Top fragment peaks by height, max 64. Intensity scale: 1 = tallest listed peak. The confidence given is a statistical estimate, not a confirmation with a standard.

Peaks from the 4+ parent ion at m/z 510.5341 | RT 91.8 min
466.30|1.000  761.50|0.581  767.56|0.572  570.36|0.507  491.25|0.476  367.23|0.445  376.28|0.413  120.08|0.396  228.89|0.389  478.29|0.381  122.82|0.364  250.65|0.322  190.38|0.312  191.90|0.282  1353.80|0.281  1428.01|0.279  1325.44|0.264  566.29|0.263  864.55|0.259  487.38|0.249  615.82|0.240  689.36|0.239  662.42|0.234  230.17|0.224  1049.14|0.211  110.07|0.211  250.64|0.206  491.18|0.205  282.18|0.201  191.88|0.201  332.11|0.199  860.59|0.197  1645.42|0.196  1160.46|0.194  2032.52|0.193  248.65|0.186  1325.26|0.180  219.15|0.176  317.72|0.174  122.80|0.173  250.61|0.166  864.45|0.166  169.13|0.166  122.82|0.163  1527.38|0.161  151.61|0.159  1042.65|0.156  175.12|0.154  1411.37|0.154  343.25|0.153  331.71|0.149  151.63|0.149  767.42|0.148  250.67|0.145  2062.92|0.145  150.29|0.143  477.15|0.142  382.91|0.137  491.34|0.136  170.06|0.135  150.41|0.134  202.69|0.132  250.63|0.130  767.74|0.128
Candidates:
- [+229.1629]-HVPVFVSEDMVGHK[+229.1629]: high, 99%
PTMs: a TMT 6/10/11-plex tag on the N-terminus and a TMT 6/10/11-plex tag on K14 | Bond coverage: 8 of 13 | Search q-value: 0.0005 | Source protein: Small ribosomal subunit protein uS19 (rpsS, J7M420) | Position in protein: 57-70 | Observed mass: 2038.107 Da
Peak labels:
- 110.07: imm(H)
- 120.08: imm(F)
- 230.17: tag ion
- 282.18: b3 2+
- 331.71: b4 2+
- 332.11: internal SED
- 367.23: b1
- 376.28: y1
- 466.30: b2
- 566.29: y8 2+
- 570.36: y3
- 615.82: y9 2+
- 662.42: b4
- 689.36: y10 2+

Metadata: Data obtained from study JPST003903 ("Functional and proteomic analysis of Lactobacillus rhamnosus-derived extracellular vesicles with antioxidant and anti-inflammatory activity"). Sample from Lacticaseibacillus rhamnosus. Proteins were subjected to digestion with trypsin. Frag. method: HCD.